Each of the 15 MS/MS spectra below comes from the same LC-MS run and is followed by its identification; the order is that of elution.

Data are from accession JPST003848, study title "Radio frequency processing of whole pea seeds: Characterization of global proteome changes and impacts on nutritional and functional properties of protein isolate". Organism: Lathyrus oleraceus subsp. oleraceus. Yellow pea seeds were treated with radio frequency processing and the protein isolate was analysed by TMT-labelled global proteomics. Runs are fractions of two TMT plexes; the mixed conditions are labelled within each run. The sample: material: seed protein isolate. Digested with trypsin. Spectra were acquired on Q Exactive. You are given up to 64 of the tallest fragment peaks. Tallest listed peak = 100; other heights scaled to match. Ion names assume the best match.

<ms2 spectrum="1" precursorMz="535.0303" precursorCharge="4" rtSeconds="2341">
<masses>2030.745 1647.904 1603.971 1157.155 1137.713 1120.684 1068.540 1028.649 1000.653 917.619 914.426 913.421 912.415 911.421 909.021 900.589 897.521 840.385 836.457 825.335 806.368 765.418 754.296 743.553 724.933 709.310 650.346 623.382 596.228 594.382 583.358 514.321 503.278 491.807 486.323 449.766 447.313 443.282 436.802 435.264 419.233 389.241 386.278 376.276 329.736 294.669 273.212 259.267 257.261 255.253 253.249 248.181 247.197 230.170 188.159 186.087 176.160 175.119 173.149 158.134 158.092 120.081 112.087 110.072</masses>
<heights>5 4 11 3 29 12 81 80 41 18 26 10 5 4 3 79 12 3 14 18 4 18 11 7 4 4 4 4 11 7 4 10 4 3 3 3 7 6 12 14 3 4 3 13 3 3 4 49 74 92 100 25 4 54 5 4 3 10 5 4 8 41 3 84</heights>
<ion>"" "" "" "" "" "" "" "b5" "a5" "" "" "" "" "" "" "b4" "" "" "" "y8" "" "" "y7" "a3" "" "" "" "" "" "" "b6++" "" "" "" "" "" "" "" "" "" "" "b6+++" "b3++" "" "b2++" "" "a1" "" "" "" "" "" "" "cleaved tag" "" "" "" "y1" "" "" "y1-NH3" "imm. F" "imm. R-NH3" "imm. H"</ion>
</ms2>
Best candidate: [+229.1629]-AK[+229.1629]LEQHFASC[+45.9877]GQASR
Match confidence: good, 90%

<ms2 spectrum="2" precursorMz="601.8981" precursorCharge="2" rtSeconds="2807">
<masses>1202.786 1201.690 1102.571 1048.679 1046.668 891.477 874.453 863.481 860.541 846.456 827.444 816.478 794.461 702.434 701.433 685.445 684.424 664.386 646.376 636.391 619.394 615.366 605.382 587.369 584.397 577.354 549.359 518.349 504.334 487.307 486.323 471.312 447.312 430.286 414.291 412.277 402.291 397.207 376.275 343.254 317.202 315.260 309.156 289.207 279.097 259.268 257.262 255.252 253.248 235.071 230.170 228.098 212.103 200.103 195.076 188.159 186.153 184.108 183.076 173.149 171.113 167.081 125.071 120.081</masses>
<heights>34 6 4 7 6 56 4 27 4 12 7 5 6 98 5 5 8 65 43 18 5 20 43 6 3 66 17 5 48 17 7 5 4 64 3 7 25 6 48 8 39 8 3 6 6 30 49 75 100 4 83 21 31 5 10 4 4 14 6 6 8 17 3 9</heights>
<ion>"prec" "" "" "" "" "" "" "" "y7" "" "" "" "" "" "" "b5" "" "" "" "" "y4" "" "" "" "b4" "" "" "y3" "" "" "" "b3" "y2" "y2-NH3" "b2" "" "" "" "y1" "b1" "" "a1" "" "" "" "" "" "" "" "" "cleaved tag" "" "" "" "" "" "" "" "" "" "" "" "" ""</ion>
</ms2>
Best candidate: (tmt)-IAGITAAK(tmt)
Match confidence: good, 90%
Elemental formula: C49[13C]8H101N11[15N]2O14; Error: +1.4 ppm; Explained intensity: 20%; Protein's organism: Pisum sativum

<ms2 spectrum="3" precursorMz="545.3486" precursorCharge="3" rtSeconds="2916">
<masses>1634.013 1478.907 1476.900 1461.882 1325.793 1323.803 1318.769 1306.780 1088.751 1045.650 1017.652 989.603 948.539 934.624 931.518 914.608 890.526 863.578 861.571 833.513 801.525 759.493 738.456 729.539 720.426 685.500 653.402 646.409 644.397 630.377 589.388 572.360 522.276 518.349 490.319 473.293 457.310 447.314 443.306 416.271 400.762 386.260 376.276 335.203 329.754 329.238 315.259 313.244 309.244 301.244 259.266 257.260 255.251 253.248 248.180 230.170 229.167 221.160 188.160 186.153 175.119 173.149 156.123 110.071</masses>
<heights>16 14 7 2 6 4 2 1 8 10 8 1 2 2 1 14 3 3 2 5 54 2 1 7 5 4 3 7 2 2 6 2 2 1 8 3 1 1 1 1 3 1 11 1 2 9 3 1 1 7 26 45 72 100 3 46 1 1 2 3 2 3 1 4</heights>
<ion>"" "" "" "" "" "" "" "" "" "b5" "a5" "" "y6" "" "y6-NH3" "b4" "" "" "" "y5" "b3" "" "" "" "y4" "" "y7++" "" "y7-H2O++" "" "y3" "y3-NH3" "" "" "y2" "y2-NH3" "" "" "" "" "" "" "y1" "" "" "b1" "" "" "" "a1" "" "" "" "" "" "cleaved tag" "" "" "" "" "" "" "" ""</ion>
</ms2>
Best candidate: (tmt)-VK(tmt)DLMVNK(tmt)
Match confidence: firm, 99%
Elemental formula: C65[13C]12H135N14[15N]3O18S; Error: +2.1 ppm; Explained intensity: 34%; Protein's organism: Pisum sativum

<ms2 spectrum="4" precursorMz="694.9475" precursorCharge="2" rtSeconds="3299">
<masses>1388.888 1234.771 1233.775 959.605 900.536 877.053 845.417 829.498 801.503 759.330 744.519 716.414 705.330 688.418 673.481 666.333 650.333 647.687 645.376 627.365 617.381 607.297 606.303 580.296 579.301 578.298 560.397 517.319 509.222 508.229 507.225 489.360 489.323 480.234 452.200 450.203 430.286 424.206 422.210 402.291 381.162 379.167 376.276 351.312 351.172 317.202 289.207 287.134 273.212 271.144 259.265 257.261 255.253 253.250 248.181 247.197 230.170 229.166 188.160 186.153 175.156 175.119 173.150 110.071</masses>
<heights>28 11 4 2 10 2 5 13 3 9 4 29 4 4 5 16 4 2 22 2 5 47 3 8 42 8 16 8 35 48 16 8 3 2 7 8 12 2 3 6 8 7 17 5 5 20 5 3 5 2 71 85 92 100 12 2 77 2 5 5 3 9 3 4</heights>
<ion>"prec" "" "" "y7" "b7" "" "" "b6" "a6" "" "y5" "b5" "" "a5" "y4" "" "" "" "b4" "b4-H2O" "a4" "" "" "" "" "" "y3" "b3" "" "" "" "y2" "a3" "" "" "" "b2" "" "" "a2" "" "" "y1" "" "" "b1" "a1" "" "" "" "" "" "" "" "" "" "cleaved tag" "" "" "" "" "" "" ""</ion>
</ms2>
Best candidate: (tmt)-SLSQAIALK(tmt)
Match confidence: firm, 99%
Elemental formula: C57[13C]8H115N13[15N]2O17; Error: +0.0 ppm; Explained intensity: 30%; Protein's organism: Pisum sativum

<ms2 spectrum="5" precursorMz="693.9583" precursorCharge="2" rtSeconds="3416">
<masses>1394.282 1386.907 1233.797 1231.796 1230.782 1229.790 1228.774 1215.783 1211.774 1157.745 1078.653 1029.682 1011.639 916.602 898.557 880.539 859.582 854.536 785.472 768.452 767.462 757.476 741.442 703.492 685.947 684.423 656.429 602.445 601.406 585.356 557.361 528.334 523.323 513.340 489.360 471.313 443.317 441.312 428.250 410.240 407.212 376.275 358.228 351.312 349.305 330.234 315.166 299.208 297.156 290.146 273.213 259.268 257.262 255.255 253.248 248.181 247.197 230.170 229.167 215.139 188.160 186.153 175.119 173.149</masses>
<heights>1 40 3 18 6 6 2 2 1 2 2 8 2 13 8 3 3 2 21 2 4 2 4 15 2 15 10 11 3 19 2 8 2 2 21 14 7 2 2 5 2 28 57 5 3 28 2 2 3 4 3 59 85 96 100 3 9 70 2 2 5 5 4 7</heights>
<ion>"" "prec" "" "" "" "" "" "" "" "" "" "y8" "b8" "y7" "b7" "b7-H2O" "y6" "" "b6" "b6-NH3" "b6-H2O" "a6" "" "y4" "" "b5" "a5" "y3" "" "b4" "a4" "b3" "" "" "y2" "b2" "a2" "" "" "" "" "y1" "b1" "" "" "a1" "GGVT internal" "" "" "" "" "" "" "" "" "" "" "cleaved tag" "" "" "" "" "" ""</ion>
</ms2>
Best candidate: (tmt)-QIGGVTILK(tmt)
Match confidence: firm, 99%
Elemental formula: C58[13C]8H117N13[15N]2O16; Error: +0.6 ppm; Explained intensity: 47%; Protein's organism: Pisum sativum

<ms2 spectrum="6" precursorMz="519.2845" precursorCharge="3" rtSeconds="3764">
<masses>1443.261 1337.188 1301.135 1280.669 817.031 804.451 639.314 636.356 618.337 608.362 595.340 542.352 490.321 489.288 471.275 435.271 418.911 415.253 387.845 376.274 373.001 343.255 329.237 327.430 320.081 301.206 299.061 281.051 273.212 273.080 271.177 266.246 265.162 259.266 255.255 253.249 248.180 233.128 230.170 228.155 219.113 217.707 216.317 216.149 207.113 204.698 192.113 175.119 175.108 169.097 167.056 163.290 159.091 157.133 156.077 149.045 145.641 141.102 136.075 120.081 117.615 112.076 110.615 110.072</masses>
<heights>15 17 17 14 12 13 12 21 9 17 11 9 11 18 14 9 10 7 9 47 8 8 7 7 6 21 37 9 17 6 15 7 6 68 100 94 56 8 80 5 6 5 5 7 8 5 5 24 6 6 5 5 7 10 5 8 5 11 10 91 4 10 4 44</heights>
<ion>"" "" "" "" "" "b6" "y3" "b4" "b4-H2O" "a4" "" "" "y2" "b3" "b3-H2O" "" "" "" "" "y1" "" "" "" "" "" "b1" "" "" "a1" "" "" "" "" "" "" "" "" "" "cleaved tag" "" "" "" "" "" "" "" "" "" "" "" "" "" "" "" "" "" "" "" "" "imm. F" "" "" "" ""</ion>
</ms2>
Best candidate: [+229.1629]-ATSFPALC[+45.9877]NK[+229.1629]
Match confidence: good, 90%
Protein's organism: Pisum sativum

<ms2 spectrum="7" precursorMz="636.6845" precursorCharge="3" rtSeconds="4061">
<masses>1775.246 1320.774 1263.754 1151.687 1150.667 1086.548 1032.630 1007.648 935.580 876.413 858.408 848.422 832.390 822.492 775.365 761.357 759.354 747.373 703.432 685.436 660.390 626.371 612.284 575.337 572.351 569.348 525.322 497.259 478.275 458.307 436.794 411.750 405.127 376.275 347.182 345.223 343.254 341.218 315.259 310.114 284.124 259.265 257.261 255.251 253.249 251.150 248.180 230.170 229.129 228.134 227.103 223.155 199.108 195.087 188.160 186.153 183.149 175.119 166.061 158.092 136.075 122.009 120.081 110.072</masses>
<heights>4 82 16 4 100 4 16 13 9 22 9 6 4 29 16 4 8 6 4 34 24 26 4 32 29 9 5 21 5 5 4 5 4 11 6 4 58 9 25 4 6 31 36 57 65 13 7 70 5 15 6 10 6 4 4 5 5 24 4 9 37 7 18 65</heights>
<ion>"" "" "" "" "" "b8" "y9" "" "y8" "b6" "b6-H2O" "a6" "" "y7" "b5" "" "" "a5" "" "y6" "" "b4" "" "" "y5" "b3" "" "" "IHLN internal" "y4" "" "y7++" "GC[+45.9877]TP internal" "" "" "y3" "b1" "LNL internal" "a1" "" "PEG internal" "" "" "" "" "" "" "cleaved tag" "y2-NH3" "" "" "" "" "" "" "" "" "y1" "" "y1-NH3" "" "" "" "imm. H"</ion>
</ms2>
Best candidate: [+229.1629]-IPEGC[+45.9877]TPIHLNLVAR
Match confidence: good, 90%

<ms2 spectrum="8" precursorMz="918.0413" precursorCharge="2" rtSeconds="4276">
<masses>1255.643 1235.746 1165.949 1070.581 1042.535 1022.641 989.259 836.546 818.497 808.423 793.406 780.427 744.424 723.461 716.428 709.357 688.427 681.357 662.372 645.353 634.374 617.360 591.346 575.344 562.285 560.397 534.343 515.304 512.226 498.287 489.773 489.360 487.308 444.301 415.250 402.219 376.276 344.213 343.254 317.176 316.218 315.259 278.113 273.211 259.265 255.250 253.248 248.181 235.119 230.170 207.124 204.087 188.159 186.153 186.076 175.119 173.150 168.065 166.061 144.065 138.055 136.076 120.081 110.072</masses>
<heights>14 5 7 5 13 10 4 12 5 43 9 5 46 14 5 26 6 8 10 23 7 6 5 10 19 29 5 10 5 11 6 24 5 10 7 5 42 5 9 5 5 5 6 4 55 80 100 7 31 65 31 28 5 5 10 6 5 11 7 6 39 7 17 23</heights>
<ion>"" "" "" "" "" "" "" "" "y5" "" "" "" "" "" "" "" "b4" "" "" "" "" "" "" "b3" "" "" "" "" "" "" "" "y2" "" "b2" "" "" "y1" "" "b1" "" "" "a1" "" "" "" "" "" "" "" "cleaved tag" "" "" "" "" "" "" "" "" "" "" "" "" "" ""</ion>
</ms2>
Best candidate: (tmt)-LTMLLTDSQNIK(tmt)
Match confidence: good, 90%
Elemental formula: C75[13C]8H145N17[15N]2O24S; Error: +2.2 ppm; Explained intensity: 17%; Protein's organism: Pisum sativum

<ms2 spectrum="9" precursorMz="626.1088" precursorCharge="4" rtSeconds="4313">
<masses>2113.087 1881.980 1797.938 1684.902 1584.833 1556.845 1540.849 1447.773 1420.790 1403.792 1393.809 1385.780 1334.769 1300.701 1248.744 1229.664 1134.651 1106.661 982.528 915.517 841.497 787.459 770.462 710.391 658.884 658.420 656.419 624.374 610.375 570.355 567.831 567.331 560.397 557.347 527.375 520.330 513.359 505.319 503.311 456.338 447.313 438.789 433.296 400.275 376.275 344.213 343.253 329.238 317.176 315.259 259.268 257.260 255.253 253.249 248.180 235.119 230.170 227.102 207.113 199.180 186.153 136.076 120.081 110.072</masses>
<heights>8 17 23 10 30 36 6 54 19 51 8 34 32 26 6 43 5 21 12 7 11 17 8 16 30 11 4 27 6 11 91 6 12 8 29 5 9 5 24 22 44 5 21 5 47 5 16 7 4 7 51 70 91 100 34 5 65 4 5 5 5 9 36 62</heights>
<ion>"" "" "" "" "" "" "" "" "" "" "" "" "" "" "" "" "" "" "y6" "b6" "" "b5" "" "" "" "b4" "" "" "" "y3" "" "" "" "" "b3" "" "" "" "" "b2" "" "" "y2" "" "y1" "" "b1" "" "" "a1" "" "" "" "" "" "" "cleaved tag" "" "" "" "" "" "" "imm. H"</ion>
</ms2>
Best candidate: (tmt)-LLAMEQLLIQHPEWHGK(tmt)
Match confidence: firm, 99%
Elemental formula: C110[13C]8H187N27[15N]2O28S; Error: +1.2 ppm; Explained intensity: 22%; Protein's organism: Pisum sativum

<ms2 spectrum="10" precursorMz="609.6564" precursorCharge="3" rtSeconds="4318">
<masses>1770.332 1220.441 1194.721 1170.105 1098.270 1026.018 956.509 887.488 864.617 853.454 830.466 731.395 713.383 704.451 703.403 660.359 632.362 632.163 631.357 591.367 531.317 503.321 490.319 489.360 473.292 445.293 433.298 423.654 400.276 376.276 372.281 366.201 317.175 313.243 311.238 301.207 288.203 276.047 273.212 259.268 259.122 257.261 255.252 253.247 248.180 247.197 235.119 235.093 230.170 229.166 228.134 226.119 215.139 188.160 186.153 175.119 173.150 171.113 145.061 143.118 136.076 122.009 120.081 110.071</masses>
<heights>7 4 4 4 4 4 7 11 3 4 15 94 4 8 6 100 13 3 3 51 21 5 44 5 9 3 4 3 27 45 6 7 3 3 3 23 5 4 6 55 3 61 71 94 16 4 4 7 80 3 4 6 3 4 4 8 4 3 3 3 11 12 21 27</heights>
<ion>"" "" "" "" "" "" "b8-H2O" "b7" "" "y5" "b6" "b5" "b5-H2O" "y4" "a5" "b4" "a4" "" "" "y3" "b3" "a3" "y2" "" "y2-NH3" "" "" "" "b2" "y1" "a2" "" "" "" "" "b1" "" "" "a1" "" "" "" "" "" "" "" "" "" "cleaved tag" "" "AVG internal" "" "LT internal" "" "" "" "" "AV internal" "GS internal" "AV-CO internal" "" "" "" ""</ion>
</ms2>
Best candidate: [+229.1629]-AVMEAVGSC[+45.9877]LTNK[+229.1629]
Match confidence: good, 90%
Protein's organism: Pisum sativum

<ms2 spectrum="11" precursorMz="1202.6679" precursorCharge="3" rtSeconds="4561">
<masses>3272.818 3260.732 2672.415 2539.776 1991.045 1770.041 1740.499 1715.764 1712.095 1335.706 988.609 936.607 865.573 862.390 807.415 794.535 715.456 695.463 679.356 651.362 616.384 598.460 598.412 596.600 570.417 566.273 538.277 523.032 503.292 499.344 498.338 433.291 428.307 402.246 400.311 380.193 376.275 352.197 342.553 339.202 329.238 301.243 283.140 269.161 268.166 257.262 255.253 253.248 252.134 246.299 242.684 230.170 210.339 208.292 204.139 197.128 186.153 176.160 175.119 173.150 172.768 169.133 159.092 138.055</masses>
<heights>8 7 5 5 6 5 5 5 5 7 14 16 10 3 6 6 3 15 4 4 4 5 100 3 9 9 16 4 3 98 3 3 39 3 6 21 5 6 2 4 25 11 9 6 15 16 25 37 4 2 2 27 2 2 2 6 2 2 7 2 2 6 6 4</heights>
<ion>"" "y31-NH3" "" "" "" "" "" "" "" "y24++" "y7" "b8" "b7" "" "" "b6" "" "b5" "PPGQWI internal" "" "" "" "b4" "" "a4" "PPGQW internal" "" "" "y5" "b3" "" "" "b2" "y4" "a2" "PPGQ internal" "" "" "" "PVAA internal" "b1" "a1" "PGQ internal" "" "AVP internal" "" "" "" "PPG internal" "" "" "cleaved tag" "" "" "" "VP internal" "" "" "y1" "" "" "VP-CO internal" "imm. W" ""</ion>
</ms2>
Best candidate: (tmt)-VVAVPVAAPPGQWIGAGGSMIVESDK(tmt)QTGAVR
Match confidence: good, 90%
Elemental formula: C155[13C]8H267N41[15N]2O46S; Error: +0.4 ppm; Explained intensity: 69%; Protein's organism: Pisum sativum

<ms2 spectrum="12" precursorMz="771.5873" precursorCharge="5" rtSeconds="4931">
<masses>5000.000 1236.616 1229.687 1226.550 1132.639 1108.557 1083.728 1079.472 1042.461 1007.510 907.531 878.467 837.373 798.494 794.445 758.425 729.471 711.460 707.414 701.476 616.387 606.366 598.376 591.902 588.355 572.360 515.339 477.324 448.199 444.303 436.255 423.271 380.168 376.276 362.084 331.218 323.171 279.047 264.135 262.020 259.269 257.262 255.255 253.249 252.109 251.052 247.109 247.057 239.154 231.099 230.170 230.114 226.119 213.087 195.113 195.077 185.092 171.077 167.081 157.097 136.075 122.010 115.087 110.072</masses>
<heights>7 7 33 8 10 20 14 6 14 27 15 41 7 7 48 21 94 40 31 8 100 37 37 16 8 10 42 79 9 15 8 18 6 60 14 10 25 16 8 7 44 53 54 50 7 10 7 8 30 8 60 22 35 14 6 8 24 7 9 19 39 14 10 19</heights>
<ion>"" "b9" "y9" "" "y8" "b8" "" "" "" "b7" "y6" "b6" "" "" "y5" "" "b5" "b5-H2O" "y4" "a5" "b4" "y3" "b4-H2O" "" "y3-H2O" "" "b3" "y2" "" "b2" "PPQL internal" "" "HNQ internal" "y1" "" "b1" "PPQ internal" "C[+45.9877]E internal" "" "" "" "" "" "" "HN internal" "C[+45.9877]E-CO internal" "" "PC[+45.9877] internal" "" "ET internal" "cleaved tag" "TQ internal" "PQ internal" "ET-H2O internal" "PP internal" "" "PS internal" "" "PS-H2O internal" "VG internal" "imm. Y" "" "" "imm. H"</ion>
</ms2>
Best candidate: [+229.1629]-TLATIC[+45.9877]ETQYPSPC[+45.9877]VGIHNQFPPQLSTETK[+229.1629]
Match confidence: good, 90%
Protein's organism: Pisum sativum

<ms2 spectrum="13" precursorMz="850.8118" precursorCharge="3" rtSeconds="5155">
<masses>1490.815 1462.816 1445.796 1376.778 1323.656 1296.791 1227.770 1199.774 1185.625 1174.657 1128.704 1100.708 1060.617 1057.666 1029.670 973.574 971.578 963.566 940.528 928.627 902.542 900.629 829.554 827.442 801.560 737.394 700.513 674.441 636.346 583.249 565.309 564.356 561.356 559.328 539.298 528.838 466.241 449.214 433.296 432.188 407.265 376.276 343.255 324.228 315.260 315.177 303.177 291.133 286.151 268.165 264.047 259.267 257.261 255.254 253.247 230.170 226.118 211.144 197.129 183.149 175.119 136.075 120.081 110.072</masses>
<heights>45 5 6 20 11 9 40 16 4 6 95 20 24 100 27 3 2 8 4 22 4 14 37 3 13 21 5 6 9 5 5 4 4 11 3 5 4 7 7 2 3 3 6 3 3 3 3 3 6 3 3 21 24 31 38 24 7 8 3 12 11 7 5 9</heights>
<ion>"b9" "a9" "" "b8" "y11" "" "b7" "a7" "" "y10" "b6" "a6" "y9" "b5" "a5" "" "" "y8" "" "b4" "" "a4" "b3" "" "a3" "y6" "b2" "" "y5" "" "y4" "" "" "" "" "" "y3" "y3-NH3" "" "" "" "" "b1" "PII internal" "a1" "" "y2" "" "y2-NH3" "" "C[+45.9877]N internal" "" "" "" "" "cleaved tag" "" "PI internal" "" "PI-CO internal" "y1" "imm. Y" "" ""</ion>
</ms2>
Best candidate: [+229.1629]-LK[+229.1629]EVEAVC[+45.9877]NPIITAVYQR
Match confidence: good, 90%

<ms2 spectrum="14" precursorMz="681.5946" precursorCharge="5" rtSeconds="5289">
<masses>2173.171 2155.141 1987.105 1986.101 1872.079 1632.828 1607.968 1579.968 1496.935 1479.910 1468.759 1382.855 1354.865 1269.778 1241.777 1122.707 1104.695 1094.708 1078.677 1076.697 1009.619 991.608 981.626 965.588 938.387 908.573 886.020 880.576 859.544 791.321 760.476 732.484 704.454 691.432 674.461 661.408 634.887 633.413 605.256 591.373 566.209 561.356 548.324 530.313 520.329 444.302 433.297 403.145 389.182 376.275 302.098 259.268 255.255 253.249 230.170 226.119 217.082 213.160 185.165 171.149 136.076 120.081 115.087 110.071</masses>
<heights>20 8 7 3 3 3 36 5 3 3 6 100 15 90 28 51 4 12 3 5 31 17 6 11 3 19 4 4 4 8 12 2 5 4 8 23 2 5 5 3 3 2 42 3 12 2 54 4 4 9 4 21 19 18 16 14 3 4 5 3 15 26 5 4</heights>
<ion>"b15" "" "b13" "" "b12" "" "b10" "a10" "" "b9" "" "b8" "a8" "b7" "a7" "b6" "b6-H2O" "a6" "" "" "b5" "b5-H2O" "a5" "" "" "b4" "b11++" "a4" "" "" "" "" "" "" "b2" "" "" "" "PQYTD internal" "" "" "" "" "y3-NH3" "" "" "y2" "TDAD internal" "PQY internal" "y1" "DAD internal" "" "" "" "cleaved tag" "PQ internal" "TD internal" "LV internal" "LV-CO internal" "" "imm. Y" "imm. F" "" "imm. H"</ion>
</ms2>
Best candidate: (tmt)-SK(tmt)PHTLFLPQYTDADFILVVLNGK(tmt)
Match confidence: good, 90%
Elemental formula: C152[13C]12H258N33[15N]3O41; Error: -4.6 ppm; Explained intensity: 73%; Protein's organism: Pisum sativum

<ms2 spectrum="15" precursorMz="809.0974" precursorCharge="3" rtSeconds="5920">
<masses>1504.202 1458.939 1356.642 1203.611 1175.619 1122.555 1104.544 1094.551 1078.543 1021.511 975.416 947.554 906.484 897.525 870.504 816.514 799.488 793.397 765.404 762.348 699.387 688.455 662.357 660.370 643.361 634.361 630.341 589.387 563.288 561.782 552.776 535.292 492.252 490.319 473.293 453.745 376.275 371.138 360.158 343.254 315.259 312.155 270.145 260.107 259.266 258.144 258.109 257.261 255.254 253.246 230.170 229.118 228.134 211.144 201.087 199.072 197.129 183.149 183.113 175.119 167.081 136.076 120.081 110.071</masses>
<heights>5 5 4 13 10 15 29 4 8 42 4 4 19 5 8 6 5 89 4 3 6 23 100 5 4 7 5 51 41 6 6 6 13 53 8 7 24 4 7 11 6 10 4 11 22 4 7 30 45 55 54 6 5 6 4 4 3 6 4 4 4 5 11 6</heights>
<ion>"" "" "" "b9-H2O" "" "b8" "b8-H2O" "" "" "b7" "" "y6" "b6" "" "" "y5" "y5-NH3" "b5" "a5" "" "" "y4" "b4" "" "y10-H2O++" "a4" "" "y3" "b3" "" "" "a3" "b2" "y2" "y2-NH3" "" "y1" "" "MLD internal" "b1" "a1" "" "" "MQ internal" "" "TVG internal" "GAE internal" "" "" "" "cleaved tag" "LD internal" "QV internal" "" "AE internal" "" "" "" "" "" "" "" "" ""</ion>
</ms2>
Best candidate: [+229.1629]-LC[+45.9877]AVMLDTVGAEMQVVNK[+229.1629]
Match confidence: good, 90%